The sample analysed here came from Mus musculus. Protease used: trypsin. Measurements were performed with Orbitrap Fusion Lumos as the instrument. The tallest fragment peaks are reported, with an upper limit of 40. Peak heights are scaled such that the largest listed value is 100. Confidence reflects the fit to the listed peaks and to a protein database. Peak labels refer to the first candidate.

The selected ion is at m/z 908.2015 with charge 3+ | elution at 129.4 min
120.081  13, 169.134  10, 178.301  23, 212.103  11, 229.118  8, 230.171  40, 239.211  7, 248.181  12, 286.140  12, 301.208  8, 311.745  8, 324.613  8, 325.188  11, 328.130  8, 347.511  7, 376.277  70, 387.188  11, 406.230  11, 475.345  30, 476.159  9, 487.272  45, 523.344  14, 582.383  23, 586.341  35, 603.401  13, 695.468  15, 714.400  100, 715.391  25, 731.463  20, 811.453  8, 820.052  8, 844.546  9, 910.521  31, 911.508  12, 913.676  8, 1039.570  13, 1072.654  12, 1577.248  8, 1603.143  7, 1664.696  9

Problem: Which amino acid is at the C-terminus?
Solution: Lysine (K)

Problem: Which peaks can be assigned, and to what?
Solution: y1 (376.277) | y2 (475.345) | y3 (603.401) | y4 (731.463) | y5 (844.546) | y7 (1072.654) | b1 (301.208) | b3 (487.272) | b4 (586.341) | b5 (714.400) | b6 (811.453) | b7 (910.521) | LD internal (229.118) | ADV internal (286.140) | VQP internal (325.188) | TGLD internal (387.188) | intact tag (230.171)

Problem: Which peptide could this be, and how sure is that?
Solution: [+229.1629]-AADVQPVQTGLDLLDILQQVK[+229.1629]
Confidence in the match: firm
Could also be: none in contention

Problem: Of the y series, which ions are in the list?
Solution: y1, y2, y3, y4, y5 and y7.

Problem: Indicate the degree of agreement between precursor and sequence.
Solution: The m/z should be 908.1967 in theory, so the error is +5.3 ppm.

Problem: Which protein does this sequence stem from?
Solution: 2',3'-cyclic-nucleotide 3'-phosphodiesterase (Cnp, P16330), residues 335 to 355.

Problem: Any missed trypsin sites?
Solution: It has none.